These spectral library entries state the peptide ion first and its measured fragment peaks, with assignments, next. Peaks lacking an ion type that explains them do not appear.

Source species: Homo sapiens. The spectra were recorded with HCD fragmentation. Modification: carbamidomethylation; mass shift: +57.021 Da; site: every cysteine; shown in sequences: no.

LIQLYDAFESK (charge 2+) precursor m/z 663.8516
120.081, 2 immonium F | 136.076, 7 immonium Y | 147.113, 3 y1 | 199.181, 100 a2 | 214.155, 6 internal IQ-CO
227.176, 60 b2 | 234.145, 16 y2 | 242.151, 17 internal IQ | 279.097, 2 internal YD | 327.240, 2 a3
345.178, 2 y3-H2O | 355.235, 73 b3 | 363.191, 12 y3 | 430.197, 8 y7^2 | 440.326, 3 a4
468.318, 14 b4 | 510.259, 12 y4 | 541.762, 68 y9-H2O^2 | 550.768, 39 y9^2 | 581.294, 17 y5
607.312, 6 y10^2 | 607.812, 6 y10^2+i | 631.377, 3 b5 | 655.337, 3 precursor-NH3^2 | 696.321, 33 y6
859.385, 79 y7 | 972.468, 69 y8 | 1082.525, 7 y9-H2O | 1083.503, 23 y9-NH3 | 1100.527, 88 y9
Probability: 99%

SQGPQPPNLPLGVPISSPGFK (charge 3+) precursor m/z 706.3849
120.081, 2 immonium F | 129.102, 3 y1-H2O | 130.086, 1 y1-NH3 | 143.117, 2 internal LG-CO | 147.113, 2 y1
155.081, 2 internal GP | 171.112, 2 internal LG | 183.149, 18 internal LP-CO | 211.144, 11 internal LP | 212.102, 1 internal PN
216.097, 5 b2 | 226.118, 5 internal PQ | 268.165, 14 internal PLG | 273.118, 2 b3 | 283.138, 6 internal QGP
294.181, 2 y2 | 309.154, 7 internal PPN | 325.186, 1 internal PNL | 367.232, 8 internal PLGV | 416.731, 35 y8^2
422.238, 11 internal PPNL | 448.254, 29 y4 | 480.217, 6 b5-H2O | 481.207, 3 b5-NH3 | 498.230, 14 b5
518.256, 3 y5-NH3 | 535.285, 3 y5 | 622.318, 26 y6 | 632.379, 5 internal PPNLPL | 735.398, 9 y7
806.379, 9 b8 | 810.458, 10 y16^2 | 832.455, 100 y8 | 901.445, 2 b9-H2O | 919.460, 24 b9
988.534, 11 y10 | 1169.603, 5 b12-NH3 | 1186.625, 15 b12 | 1198.676, 6 y12 | 1268.663, 2 b13-NH3
1285.678, 6 b13
Probability: 99%

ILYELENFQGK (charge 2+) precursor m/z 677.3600
120.081, 5 immonium F | 129.103, 5 y1-H2O | 130.087, 3 y1-NH3 | 136.076, 42 immonium Y | 147.113, 4 y1
186.124, 3 y2-H2O | 199.181, 100 a2 | 204.135, 18 y2 | 215.140, 3 internal EL-CO | 225.124, 2 internal EL-H2O
226.082, 2 internal EN-H2O | 227.176, 62 b2 | 234.124, 2 internal NF-CO | 243.134, 6 internal EL | 244.093, 4 internal EN
249.160, 12 internal LY-CO | 262.119, 2 internal NF | 265.119, 24 internal YE-CO | 276.133, 3 internal FQ | 277.155, 7 internal LY
293.113, 31 internal YE | 314.183, 7 y3-H2O | 315.166, 11 y3-NH3 | 332.194, 15 y3 | 354.166, 2 internal ELE-H2O
357.176, 4 internal LEN | 372.174, 2 internal ELE | 373.150, 4 internal ENF-H2O | 390.178, 5 internal NFQ | 390.239, 7 b3
391.161, 3 internal ENF | 406.198, 15 internal LYE | 462.236, 1 y4-NH3 | 479.262, 18 y4 | 491.289, 3 a4
504.247, 3 internal LENF | 519.284, 8 b4 | 535.242, 4 internal YELE | 564.268, 1 y9^2 | 576.284, 5 y5-NH3
593.305, 28 y5 | 704.337, 5 y6-H2O | 705.327, 5 y6-NH3 | 722.347, 35 y6 | 818.405, 5 y7-NH3
835.431, 58 y7 | 946.466, 9 y8-H2O | 964.474, 36 y8 | 1109.528, 2 y9-H2O | 1110.512, 6 y9-NH3
1127.538, 77 y9 | 1223.593, 1 y10-NH3 | 1240.623, 11 y10
Probability: 99%

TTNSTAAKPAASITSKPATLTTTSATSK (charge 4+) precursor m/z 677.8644
129.102, 100 y1-H2O | 130.086, 49 y1-NH3 | 141.102, 5 internal PA-CO | 147.113, 6 y1 | 159.076, 7 internal AS
169.097, 8 internal PA | 171.076, 5 internal ST-H2O | 174.087, 4 internal NS-CO | 175.108, 61 a2 | 185.092, 15 b2-H2O
189.087, 4 internal ST | 200.139, 9 internal AK | 202.082, 9 internal NS | 203.102, 50 b2 | 216.098, 7 internal TN
216.134, 25 y2-H2O | 234.145, 8 y2 | 240.134, 8 internal PAA | 242.113, 4 internal STA-H2O | 260.124, 3 internal STA
270.144, 3 internal PAT | 299.135, 6 b3-H2O | 317.145, 5 b3 | 317.181, 7 y3-H2O | 331.161, 4 internal STAA
335.192, 7 y3 | 368.229, 4 internal AAKP | 386.167, 4 b4-H2O | 404.178, 6 b4 | 406.230, 4 y4
487.214, 3 b5-H2O | 493.259, 12 y5 | 580.810, 3 y12-H2O^2 | 589.816, 11 y12^2 | 594.308, 17 y6
645.353, 6 y20^3 | 653.863, 6 y13^2 | 695.356, 20 y7 | 697.378, 3 y14^2 | 697.881, 4 y14^2+i
735.409, 7 y23^3 | 747.904, 17 y15^2 | 769.091, 12 y24^3 | 796.396, 21 y8 | 798.101, 12 y25^3
804.447, 4 y16^2 | 836.116, 21 y26^3 | 847.961, 7 y17^2 | 869.800, 4 y27^3 | 883.478, 6 y18^2
918.999, 3 y19^2 | 967.524, 34 y20^2 | 1010.537, 7 y10 | 1081.571, 4 y11 | 1160.613, 4 y12-H2O
1178.625, 44 y12
Probability: 99%

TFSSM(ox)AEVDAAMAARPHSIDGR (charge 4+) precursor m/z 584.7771
120.081, 13 immonium F | 143.082, 4 internal AA | 173.092, 4 internal AE-CO | 175.119, 11 y1 | 187.071, 5 internal DA
191.085, 5 internal M(ox)A-CO | 201.087, 13 internal AE | 201.124, 6 internal SI | 207.113, 7 internal FS-CO | 215.103, 6 internal VD
219.080, 8 internal M(ox)A | 221.129, 100 a2 | 232.140, 65 y2 | 235.075, 5 internal SM(ox) | 235.108, 4 internal FS
249.123, 19 b2 | 258.109, 4 internal DAA | 286.140, 4 internal VDA | 304.096, 5 internal SSM(ox)-H2O | 306.112, 4 internal SM(ox)A
318.145, 3 b3-H2O | 322.107, 7 internal SSM(ox) | 336.156, 3 b3 | 347.168, 3 y3 | 348.123, 4 internal M(ox)AE
393.144, 5 internal SSM(ox)A | 404.209, 4 y11^3 | 405.175, 5 b4-H2O | 504.771, 10 y9^2 | 540.289, 49 y10^2
547.285, 6 y5 | 552.215, 3 b5-H2O | 570.222, 5 b5 | 605.810, 46 y11^2 | 623.252, 3 b6-H2O
641.266, 4 b6 | 641.328, 33 y12^2 | 676.847, 34 y13^2 | 725.848, 6 y14-NH3^2 | 734.360, 54 y14^2
752.293, 5 b7-H2O | 770.306, 6 b7 | 781.397, 15 y7 | 783.894, 33 y15^2 | 839.408, 6 y16-H2O^2
848.416, 24 y16^2 | 883.934, 25 y17^2
Probability: 99%